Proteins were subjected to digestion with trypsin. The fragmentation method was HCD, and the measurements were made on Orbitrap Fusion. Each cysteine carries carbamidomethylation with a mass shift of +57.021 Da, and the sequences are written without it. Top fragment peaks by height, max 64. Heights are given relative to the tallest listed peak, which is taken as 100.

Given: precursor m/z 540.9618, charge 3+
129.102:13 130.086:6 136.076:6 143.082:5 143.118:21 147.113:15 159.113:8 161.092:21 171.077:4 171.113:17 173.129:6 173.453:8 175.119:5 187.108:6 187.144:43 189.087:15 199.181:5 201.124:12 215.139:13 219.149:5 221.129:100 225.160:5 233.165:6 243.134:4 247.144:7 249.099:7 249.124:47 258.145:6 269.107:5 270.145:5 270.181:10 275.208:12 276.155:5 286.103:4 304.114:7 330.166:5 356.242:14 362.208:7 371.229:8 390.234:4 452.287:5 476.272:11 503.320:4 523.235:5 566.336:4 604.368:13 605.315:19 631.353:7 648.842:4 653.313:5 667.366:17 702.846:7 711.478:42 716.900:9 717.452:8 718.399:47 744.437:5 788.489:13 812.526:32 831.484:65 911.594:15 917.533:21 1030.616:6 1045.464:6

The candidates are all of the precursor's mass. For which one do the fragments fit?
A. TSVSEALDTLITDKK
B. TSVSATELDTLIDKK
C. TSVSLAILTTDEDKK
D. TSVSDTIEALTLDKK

Option D, TSVSDTIEALTLDKK. Match counts for b and y ions: 8 for A, 8 for B, 6 for C and 13 for D.

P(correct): 0.99
Identified fragments:
- 129.102: y1-H2O
- 130.086: y1-NH3
- 147.113: y1
- 161.092: a2
- 171.077: b2-H2O
- 187.108: y3-NH3++
- 189.087: b2
- 270.145: b3-H2O
- 275.208: y2
- 286.103: int(SDT-H2O)
- 304.114: int(SDT)
- 330.166: int(DTI)
- 390.234: y3
- 503.320: y4
- 566.336: y10++
- 604.368: y5
- 667.366: y12++
- 716.900: y13++
- 717.452: y6
- 788.489: y7
- 917.533: y8
- 1030.616: y9
Probably co-isolated: TFILESLEK, 2+, precursor 540.30. Ions: b2 249.124, y2 276.155, b3 362.208, y4 476.272, y5 605.315, y6 718.399, y7 831.484